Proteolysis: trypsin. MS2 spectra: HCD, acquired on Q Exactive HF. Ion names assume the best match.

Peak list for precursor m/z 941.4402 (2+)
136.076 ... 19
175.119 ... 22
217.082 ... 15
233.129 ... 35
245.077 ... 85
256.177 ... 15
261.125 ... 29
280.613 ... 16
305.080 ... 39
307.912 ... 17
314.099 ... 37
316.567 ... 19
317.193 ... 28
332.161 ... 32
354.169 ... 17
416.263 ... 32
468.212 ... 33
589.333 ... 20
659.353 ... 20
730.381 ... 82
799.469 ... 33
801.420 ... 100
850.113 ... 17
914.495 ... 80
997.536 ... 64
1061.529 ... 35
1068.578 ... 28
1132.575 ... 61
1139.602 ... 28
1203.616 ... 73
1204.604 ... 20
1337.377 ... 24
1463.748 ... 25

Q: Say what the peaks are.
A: 175.119 (y1+), 317.193 (y3+), 416.263 (y4+), 659.353 (y6+), 730.381 (y7+), 801.420 (y8+), 914.495 (y9+), 1061.529 (y10+), 1132.575 (y11+), 1203.616 (y12+), 1463.748 (y14+), 245.077 (b2+), 997.536 (y10-CH4SO+), 1068.578 (y11-CH4SO+), 314.099 (b3-H2O+), 217.082 (a2+), 233.129 (internal PY-CO), 261.125 (internal PY), 332.161 (internal PYA), 136.076 (Imm-Y)

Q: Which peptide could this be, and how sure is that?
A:
1. DESSPYAAM[Oxidation]LAAQDVAAR (confident, 99%)

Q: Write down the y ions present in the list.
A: y1, y3, y4, y6, y7, y8, y9, y10, y11, y12 and y14.

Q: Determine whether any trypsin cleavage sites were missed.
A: Missed cleavages: none.

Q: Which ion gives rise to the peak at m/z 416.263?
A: The m/z 416.263 peak is y4+, meaning the last 4 residues (VAAR), charge 1+.